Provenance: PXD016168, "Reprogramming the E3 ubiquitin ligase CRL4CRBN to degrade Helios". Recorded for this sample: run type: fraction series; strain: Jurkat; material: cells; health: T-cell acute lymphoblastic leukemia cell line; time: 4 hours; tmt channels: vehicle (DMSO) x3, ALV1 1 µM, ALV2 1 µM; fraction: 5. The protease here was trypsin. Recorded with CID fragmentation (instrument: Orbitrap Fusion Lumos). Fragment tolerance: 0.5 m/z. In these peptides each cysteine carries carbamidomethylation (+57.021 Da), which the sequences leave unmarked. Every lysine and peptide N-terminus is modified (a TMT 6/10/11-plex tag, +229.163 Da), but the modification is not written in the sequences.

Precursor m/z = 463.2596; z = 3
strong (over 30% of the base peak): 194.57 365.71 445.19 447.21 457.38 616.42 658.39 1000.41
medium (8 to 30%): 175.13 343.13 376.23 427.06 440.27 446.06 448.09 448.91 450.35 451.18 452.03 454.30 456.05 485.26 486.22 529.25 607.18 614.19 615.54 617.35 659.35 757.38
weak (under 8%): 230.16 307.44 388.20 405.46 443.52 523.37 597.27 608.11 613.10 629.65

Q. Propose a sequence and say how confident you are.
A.
1) LWEVQDGRR (prob. 99%)

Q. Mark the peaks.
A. {"y6^2+": 365.71, "b3": 658.39, "precursor-H2O^3+": 457.38, "y3^2+": 194.57, "b6": 1000.41, "b8^2+": 607.18, "y4-NH3": 486.22, "b4": 757.38, "y5-NH3": 614.19, "b2 or b7^2+": 529.25, "y1": 175.13, "b1": 343.13, "b3 iso1": 659.35, "y8^2+": 523.37, "b5^2+": 443.52, "y3": 388.20}